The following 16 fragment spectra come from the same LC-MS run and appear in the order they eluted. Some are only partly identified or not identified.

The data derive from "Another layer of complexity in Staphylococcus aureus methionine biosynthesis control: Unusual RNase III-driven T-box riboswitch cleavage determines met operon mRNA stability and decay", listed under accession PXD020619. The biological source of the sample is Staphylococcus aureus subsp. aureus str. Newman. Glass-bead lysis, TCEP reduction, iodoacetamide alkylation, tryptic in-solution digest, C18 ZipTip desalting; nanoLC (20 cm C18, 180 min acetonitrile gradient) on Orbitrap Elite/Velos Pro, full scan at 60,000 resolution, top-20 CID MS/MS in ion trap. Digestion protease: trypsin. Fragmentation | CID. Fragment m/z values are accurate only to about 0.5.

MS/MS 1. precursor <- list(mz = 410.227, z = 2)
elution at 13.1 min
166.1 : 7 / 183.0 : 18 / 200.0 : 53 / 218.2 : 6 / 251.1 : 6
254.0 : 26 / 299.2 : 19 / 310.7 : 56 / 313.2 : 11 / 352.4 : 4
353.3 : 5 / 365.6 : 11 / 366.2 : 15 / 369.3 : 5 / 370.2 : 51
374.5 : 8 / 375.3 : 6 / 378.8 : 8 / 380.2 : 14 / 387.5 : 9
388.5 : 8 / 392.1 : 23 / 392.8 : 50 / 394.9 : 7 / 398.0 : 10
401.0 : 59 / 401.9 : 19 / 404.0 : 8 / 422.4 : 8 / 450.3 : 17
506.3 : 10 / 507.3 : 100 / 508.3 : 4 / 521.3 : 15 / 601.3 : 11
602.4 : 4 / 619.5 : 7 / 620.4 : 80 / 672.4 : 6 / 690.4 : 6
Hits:
#1 AQIHAGGR[Label:13C(6)15N(4)] (confidence 0.99)
Protein: Succinate--CoA ligase [ADP-forming] subunit beta (sucC, A6QGE5); Measured neutral mass: 818.439 Da
Fragment matches: 507.3 [y5+]; 620.4 [y6+]; 401.0 [precursor-H2O++]; 310.7 [y6++]; 200.0 [b2+]; 370.2 [y4+]; 299.2 [y3+]; 183.0 [b2-NH3+]; 450.3 [b4+]; 521.3 [b5+]; 313.2 [b3+]; 422.4 [a4+]; 353.3 [y4-NH3+]; 508.3 [y5+ 13C]

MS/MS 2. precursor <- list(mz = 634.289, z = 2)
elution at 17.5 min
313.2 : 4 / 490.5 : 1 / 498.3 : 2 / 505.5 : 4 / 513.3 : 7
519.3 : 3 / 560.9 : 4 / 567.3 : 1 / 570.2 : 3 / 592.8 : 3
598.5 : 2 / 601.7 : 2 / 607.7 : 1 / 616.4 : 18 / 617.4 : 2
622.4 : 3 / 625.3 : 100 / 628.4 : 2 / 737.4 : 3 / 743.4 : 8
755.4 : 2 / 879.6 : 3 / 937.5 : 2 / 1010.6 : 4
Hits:
#1 EQMK[Label:13C(6)15N(2)]DDAEQR[Label:13C(6)15N(4)] (confidence 0.99)
Protein: Trigger factor (tig, A6QHK9); Measured neutral mass: 1266.563 Da
Fragment matches: 625.3 [precursor-H2O++]; 743.4 [y6+]; 513.3 [y4+]; 313.2 [y2+]; 560.9 [y9-H2O++]; 1010.6 [y8+]; 879.6 [y7+]; 737.4 [b6-H2O+]; 622.4 [b5-H2O+]; 755.4 [b6+]; 937.5 [b8-H2O+]

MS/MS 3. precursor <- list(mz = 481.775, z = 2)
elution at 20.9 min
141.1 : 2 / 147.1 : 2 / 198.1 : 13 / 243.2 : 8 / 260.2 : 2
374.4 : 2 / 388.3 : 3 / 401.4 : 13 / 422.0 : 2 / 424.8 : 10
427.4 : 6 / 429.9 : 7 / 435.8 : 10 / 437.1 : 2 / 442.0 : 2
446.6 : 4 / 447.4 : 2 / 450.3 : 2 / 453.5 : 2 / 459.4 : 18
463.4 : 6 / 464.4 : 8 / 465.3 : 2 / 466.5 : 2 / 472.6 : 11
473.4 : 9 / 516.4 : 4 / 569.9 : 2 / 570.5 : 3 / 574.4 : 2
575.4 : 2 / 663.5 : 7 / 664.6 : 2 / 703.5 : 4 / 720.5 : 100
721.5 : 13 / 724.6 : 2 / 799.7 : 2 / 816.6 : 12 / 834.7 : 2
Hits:
#1 [Carbamidomethyl]-GKGFQGAIK (confidence 0.70)
Measured neutral mass: 961.535 Da
Fragment matches: 720.5 [y7+]; 721.5 [y7+ 13C]; 816.6 [b8+]; 472.6 [precursor-H2O++]; 424.8 [y8++]; 243.2 [b2+]; 663.5 [y6+]; 516.4 [y5+]; 388.3 [y4+]; 260.2 [y2+]; 664.6 [y6+ 13C]; 147.1 [y1+]

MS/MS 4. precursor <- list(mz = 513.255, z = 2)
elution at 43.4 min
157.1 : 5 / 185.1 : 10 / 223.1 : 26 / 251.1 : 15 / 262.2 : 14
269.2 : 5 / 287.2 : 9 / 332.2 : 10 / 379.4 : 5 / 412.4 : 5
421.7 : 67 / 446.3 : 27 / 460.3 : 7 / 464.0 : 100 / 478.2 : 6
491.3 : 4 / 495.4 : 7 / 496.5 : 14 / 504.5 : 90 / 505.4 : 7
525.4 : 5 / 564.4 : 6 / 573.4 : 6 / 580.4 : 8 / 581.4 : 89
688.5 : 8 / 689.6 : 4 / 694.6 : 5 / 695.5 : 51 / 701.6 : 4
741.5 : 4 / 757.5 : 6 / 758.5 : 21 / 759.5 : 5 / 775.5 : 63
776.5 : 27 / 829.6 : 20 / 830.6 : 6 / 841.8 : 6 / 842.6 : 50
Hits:
#1 SYSYLQEK[Label:13C(6)15N(2)] (confidence 0.98)
Protein: Small ribosomal subunit protein bS1 (rpsA, Q99U14); Measured neutral mass: 1024.495 Da
Fragment matches: 504.5 [precursor-H2O++]; 775.5 [y6+]; 776.5 [y6+ 13C]; 223.1 [a2+]; 758.5 [y6-NH3+]; 251.1 [b2+]; 688.5 [y5+]; 757.5 [y6-H2O+]; 759.5 [y6-NH3+ 13C]; 412.4 [y3+]; 525.4 [y4+]; 689.6 [y5+ 13C]

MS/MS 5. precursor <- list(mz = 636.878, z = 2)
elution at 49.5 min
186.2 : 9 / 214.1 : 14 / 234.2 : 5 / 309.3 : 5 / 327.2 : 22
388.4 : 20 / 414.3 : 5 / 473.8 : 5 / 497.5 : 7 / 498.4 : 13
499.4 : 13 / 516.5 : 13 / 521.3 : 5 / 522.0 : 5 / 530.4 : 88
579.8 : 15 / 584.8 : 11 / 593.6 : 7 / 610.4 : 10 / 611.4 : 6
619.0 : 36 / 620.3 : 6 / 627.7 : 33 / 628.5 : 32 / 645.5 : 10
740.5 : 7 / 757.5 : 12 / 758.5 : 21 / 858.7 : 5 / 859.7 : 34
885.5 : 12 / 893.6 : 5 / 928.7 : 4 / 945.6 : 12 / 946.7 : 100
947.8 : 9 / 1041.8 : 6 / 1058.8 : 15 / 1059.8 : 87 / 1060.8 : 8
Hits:
#1 NVLSTLEQPK[Label:13C(6)15N(2)]K[Label:13C(6)15N(2)] (confidence 0.99)
Protein: Large ribosomal subunit protein uL4 (rplD, A6QJ91); Measured neutral mass: 1271.741 Da
Fragment matches: 946.7 [y8+]; 530.4 [y9++]; 1059.8 [y9+]; 859.7 [y7+]; 627.7 [precursor-H2O++]; 327.2 [b3+]; 758.5 [y6+]; 388.4 [y3+]; 579.8 [y10++]; 214.1 [b2+]; 498.4 [y4-H2O+ or b5-NH3+]; 499.4 [y4-NH3+]; 516.5 [y4+]; 757.5 [b7+]; 885.5 [b8+]; 610.4 [b6-H2O+]; 645.5 [y5+]; 947.8 [y8+ 13C]; 186.2 [a2+]; 1060.8 [y9+ 13C]; 497.5 [b5-H2O+]; 1041.8 [y9-H2O+]; 414.3 [b4+]; 309.3 [b3-H2O+]; 473.8 [y8++]; 928.7 [y8-H2O+]

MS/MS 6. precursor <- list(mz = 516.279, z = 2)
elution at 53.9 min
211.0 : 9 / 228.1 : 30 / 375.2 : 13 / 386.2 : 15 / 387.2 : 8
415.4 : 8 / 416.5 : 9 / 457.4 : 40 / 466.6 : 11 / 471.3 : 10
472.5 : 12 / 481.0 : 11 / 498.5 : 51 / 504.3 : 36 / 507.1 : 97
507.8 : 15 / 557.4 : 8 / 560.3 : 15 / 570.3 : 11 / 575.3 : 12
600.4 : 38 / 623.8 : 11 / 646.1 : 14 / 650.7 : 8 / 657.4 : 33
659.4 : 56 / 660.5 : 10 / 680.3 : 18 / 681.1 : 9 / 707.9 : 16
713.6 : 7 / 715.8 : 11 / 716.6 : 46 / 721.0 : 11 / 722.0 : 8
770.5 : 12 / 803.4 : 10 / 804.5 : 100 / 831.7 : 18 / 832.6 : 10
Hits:
#1 VQFSIASNR[Label:13C(6)15N(4)] (confidence 0.99)
Protein: NH(3)-dependent NAD(+) synthetase (nadE, A6QIE0); Measured neutral mass: 1030.543 Da
Fragment matches: 804.5 [y7+]; 507.1 [precursor-H2O++]; 457.4 [y4+]; 657.4 [y6+]; 228.1 [b2+]; 386.2 [y3+]; 375.2 [b3+]; 575.3 [b5+]; 570.3 [y5+]; 211.0 [b2-NH3+]; 557.4 [b5-H2O+]

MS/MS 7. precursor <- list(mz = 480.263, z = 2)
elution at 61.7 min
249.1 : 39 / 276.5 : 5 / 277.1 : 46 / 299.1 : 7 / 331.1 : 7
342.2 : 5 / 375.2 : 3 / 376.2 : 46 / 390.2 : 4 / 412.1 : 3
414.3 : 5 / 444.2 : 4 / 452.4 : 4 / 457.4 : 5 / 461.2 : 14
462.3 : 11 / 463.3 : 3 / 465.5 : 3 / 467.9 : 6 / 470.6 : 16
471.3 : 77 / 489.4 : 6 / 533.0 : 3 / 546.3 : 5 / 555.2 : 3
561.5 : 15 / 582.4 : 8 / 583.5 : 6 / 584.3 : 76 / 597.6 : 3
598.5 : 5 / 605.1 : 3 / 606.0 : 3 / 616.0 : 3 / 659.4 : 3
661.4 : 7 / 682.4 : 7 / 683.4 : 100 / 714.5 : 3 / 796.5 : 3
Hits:
#1 YLVLGDNR[Label:13C(6)15N(4)] (confidence 0.99)
Measured neutral mass: 958.511 Da
Fragment matches: 683.4 [y6+]; 584.3 [y5+]; 277.1 [b2+]; 376.2 [b3+]; 249.1 [a2+]; 299.1 [y2+]; 661.4 [b6+]; 489.4 [b4+]; 342.2 [y6++]; 546.3 [b5+]; 414.3 [y3+]; 796.5 [y7+]

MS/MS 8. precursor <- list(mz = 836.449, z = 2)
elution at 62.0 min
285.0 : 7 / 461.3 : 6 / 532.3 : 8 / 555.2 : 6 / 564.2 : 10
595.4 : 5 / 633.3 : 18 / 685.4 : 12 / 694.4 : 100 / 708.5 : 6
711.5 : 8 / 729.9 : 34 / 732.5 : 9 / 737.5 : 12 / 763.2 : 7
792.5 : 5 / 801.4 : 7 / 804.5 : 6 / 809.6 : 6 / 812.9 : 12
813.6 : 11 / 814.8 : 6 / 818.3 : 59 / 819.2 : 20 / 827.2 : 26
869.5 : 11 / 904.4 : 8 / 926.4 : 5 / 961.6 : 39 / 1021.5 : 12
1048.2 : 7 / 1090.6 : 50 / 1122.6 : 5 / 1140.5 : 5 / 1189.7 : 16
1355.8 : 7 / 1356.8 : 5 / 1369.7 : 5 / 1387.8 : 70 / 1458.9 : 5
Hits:
#1 [Carbamidomethyl]-VGAPTVEGATVTATVNK (confidence 0.70)
Measured neutral mass: 1670.883 Da
Fragment matches: 694.4 [y14++]; 1387.8 [y14+]; 1090.6 [y11+]; 961.6 [y10+]; 729.9 [y15++]; 827.2 [precursor-H2O++]; 633.3 [y6+]; 1189.7 [y12+]; 685.4 [y14-H2O++]; 1021.5 [b11-H2O+]; 564.2 [b6-H2O+]; 732.5 [y7+]; 904.4 [y9+]; 711.5 [b7+]; 532.3 [y5+]; 285.0 [b3+]; 461.3 [y4+]; 1458.9 [y15+]; 1140.5 [b12+]; 1369.7 [y14-H2O+]; 595.4 [y12++]; 1122.6 [b12-H2O+]

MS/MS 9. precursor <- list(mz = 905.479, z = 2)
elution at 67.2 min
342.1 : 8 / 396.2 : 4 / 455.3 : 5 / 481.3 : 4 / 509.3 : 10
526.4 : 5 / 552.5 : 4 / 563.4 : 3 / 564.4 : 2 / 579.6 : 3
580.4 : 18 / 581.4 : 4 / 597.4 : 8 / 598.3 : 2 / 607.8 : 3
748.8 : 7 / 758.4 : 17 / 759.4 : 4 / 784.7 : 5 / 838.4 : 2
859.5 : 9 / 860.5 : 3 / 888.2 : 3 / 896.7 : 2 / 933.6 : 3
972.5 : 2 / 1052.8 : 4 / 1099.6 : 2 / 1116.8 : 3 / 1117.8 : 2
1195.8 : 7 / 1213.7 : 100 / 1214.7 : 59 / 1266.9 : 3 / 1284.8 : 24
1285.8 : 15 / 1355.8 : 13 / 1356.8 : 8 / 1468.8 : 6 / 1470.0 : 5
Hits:
#1 [Carbamidomethyl]-GQVLAAPGSITPHTEFK (confidence 0.55)
Measured neutral mass: 1808.943 Da
Fragment matches: 1213.7 [y11+]; 1214.7 [y11+ 13C]; 1284.8 [y12+]; 580.4 [b6-NH3+]; 758.4 [y6+]; 1285.8 [y12+ 13C]; 1355.8 [y13+]; 509.3 [b5-NH3+]; 859.5 [y7+]; 342.1 [b3+]; 1356.8 [y13+ 13C]; 597.4 [b6+]; 1195.8 [y11-H2O+]; 1468.8 [y14+]; 784.7 [y15++]; 526.4 [b5+]; 455.3 [b4+]; 1470.0 [y14+ 13C]; 1052.8 [b11+]; 581.4 [b6-NH3+ 13C]; 759.4 [y6+ 13C]; 860.5 [y7+ 13C]; 933.6 [b10-H2O+]; 896.7 [precursor-H2O++]; 838.4 [b9+]; 1099.6 [y10-NH3+]; 598.3 [b6+ 13C]; 972.5 [y8+]

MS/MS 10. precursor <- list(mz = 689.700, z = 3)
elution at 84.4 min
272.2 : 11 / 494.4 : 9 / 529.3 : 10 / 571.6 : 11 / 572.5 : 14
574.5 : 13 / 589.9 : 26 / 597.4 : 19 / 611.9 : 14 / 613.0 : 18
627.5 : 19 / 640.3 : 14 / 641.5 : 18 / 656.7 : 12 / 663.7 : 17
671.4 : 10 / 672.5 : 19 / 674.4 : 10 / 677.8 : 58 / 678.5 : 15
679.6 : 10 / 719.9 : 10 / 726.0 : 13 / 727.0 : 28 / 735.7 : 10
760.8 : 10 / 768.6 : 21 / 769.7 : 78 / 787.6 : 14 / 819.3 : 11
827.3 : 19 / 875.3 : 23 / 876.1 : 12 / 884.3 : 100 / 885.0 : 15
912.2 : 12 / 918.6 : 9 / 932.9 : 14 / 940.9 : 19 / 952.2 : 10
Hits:
#1 IIEQIGTYNPTSANAPEIK[Label:13C(6)15N(2)] (confidence 0.70)
Measured neutral mass: 2066.078 Da
Fragment matches: 597.4 [b5+]; 787.6 [b15++]; 735.7 [y14++]; 494.4 [y4+]; 918.6 [b8+]

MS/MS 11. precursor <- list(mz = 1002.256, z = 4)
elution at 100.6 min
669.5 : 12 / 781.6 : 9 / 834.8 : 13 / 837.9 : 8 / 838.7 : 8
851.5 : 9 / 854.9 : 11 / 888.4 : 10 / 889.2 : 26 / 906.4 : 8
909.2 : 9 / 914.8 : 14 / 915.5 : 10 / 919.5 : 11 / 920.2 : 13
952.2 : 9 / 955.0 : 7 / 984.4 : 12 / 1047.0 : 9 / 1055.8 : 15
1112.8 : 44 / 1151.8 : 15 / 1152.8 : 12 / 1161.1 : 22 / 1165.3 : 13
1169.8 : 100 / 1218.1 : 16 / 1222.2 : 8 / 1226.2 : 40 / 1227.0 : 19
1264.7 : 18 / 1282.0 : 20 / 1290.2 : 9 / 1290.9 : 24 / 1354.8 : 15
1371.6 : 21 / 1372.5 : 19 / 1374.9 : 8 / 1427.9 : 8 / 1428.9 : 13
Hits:
#1 SSK[Label:13C(6)15N(2)]PSEAGVGSGVIYQINNNSAYIVTNNHVIDGANEIR[Label:13C(6)15N(4)] (confidence 0.90)
Protein: Serine protease HtrA-like (NWMN_1621, A0A0H3K902); Measured neutral mass: 4004.995 Da
Fragment matches: 1169.8 [y21++]; 1112.8 [y20++]; 1226.2 [y22++]; 1264.7 [b14+]; 1055.8 [y19++]; 1151.8 [b13+]; 669.5 [y6+]; 1152.8 [b13+ 13C]; 1290.2 [y23++]; 781.6 [y14++]; 851.5 [b9+]; 1427.9 [b15+]; 837.9 [y15++]; 955.0 [y17++]

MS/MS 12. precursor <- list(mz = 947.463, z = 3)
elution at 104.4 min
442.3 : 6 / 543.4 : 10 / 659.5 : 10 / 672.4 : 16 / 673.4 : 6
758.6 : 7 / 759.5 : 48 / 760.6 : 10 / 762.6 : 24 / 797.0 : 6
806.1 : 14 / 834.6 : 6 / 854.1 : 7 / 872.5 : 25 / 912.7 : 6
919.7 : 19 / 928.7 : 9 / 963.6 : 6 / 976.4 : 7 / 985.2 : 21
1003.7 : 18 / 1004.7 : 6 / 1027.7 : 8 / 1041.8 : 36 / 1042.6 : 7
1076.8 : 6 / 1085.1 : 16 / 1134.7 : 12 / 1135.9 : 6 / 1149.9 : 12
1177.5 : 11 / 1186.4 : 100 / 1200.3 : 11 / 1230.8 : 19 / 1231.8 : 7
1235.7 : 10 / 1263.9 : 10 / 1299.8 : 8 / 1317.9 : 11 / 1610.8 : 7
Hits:
#1 LEQVPTR[Label:13C(6)15N(4)]EPGISPYEMMLSETQER[Label:13C(6)15N(4)] (confidence 0.99)
Protein: Phosphoribosylformylglycinamidine synthase subunit PurL (purL, A6QFS7); Measured neutral mass: 2839.367 Da
Fragment matches: 1186.4 [y20++]; 759.5 [y6+]; 1041.8 [b18++]; 872.5 [y7+]; 762.6 [y12++]; 985.2 [b17++]; 1230.8 [b11+]; 919.7 [b16++]; 1003.7 [y8+]; 672.4 [y5+]; 1085.1 [b19++]; 806.1 [y13++]; 1134.7 [y9+]; 1149.9 [b20++]; 1200.3 [b21++]; 1317.9 [b12+]; 1235.7 [y21++]; 543.4 [y4+]; 760.6 [y6+ 13C]; 659.5 [b12++]; 1299.8 [y22++ or b12-H2O+]; 976.4 [b17-H2O++]; 1231.8 [b11+ 13C]; 1610.8 [y13+]; 673.4 [y5+ 13C]; 442.3 [y3+]; 834.6 [b7+]; 963.6 [b8+]; 797.0 [y13-H2O++]; 1004.7 [y8+ 13C]; 1135.9 [y9+ 13C]

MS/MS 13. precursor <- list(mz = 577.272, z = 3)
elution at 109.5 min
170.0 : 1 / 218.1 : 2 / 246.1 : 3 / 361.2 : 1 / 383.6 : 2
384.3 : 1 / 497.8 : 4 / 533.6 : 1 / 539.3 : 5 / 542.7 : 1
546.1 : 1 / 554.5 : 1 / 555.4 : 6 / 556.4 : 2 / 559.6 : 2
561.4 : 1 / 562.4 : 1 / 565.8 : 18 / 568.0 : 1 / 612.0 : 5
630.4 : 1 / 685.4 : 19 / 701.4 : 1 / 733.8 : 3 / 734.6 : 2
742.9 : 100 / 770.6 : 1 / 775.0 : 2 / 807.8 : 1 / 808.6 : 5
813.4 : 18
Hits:
#1 NMDFLDIDK[Label:13C(6)15N(2)]DMAQR[Label:13C(6)15N(4)] (confidence 0.99)
Protein: FeS assembly ATPase SufC (sufC, A0A0H3K7Q2); Measured neutral mass: 1728.794 Da
Fragment matches: 742.9 [y12++]; 685.4 [y11++]; 555.4 [y9++]; 612.0 [y10++]; 808.6 [y13++]; 497.8 [y8++]; 246.1 [b2+]; 218.1 [a2+]

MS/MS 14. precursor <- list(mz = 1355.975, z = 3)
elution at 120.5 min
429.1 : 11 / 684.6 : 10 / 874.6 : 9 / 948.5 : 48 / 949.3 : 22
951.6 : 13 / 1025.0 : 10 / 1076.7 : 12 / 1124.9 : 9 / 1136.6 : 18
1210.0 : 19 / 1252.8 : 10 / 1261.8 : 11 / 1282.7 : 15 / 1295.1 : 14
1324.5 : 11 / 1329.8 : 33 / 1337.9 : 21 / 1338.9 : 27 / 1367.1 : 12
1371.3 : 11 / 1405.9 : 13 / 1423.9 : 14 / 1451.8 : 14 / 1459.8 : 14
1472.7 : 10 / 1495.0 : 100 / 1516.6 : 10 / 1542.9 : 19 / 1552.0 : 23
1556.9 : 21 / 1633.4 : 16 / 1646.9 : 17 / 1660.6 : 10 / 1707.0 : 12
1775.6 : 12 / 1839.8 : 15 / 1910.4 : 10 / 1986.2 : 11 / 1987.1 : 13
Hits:
#1 ESNGQVNAYNPSGASGLFQTM[Oxidation]PGWGPTNTVDQQINAAVK as its M+1 isotope (confidence 0.90)
Protein: Probable transglycosylase IsaA (isaA, A6QK59); Measured neutral mass: 4064.903 Da (M+1 peak)
Fragment matches: 1495.0 [y29++]; 948.5 [y18++]; 1329.8 [y25-H2O++]; 1338.9 [y25++]; 1552.0 [y30++]; 1210.0 [y22++]; 1542.9 [y30-H2O++]; 1136.6 [y21++]; 1646.9 [b17+]; 1633.4 [y31++]; 1282.7 [y12-H2O+]; 1839.8 [y35++ or b35++]; 1295.1 [y24++]; 1076.7 [b21-H2O++]; 1775.6 [y34++]; 1516.6 [b16-NH3+]; 1910.4 [b37++]; 1124.9 [b22-H2O++]

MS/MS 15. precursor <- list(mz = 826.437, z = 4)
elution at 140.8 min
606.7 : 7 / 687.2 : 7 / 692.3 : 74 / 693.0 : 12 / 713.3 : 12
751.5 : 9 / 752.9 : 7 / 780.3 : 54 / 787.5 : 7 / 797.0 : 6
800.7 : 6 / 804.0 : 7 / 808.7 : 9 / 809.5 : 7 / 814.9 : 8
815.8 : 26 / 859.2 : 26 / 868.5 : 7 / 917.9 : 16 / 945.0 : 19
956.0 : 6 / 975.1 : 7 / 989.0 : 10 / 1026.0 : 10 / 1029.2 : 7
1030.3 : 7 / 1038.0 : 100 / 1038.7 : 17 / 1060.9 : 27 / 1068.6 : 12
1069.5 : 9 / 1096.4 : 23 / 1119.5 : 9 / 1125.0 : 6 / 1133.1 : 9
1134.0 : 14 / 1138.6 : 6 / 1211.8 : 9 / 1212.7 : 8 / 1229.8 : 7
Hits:
#1 DLSGVSQTQISLPFISAGENGPLHLEVNLTR[Label:13C(6)15N(4)] (confidence 0.90)
Protein: Chaperone protein DnaK (dnaK, A6QHC3); Measured neutral mass: 3301.719 Da
Fragment matches: 1038.0 [y19++]; 692.3 [y19+++]; 780.3 [y14++]; 815.8 [y15++]; 859.2 [y16++]; 989.0 [y18++]; 751.5 [y13++]; 1229.8 [b12+]

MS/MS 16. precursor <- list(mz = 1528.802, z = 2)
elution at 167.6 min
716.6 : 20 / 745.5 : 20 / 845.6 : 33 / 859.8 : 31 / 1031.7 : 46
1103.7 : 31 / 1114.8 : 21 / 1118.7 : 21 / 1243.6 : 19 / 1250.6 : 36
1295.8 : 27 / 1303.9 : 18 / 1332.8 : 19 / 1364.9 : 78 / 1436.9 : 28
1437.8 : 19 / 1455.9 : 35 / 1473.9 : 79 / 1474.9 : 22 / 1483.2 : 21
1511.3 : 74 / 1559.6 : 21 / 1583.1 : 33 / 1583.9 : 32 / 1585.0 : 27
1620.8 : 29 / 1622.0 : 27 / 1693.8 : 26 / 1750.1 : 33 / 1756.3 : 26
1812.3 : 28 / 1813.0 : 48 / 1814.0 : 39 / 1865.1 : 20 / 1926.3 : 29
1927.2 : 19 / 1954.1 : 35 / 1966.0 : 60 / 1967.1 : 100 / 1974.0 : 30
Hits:
#1 LVVVGGGYIGSELGTAFAN[Deamidated]FGSEVTILEGAK (confidence 0.60)
#2 LVVVGGGYIGSELGTAFANFGSEVTILEGAK as its M+1 isotope (confidence 0.05)
Measured neutral mass: 3055.589 Da
Fragment matches for the first candidate: 1473.9 [b16+]; 1813.0 [y18+]; 1814.0 [y18+ 13C]; 1250.6 [y12+]; 1455.9 [b16-H2O+]; 1954.1 [b20+]; 1583.9 [y15+]; 1103.7 [y11+]; 1620.8 [b17+]; 1436.9 [y14+]; 1622.0 [b17+ 13C]; 1585.0 [y15+ 13C]; 1474.9 [b16+ 13C]; 745.5 [b8+]; 1437.8 [y14+ 13C]